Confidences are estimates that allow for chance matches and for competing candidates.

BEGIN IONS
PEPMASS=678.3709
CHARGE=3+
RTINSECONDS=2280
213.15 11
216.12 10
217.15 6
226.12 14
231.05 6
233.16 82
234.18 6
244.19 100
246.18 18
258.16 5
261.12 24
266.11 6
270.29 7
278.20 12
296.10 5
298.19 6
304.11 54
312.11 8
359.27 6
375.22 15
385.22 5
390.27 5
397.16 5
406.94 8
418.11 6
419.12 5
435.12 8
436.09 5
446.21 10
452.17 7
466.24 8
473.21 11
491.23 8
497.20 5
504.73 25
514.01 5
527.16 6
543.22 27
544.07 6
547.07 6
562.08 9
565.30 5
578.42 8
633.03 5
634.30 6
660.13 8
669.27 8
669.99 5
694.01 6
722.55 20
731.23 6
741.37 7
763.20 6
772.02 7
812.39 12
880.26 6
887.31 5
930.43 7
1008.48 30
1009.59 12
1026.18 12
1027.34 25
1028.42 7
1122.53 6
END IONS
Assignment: FIETVGTYNPVAK[Butyryl]PAEVK
Reliability: probable, 85%
Calculated mass: 2032.0881 Da
Matched intensity: 42%
Backbone bonds with an ion: 12 of 17
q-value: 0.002
Residues whose order the peaks leave open: F1-I2, T7-N9, P10-V11, V17-K18
Assigned peaks:
a(2): 233.16
y(2): 246.18
b(2): 261.12
y(3): 375.22
b(3): 390.27
y(4): 446.21
b(4)-18: 473.21
b(4): 491.23
y(9)(2+): 504.73
y(5): 543.22
y(5)+i: 544.07
y(10)(2+) or b(10)(2+): 562.08
y(12)(2+): 694.01
y(13)(2+): 722.55
y(6): 741.37
y(14)(2+): 772.02
y(7): 812.39
y(9): 1008.48
y(9)+i: 1009.59

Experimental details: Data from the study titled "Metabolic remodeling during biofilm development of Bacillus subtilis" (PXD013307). Material from Bacillus subtilis subsp. subtilis NCIB 3610 = ATCC 6051 = DSM 10 was analysed. Conditions of this sample: strain: NCIB 3610; material: pellicle biofilm cells; time: 28 h. Digestion: trypsin. Dissociation method: HCD. The fragment scans are low resolution (about ±0.5 m/z).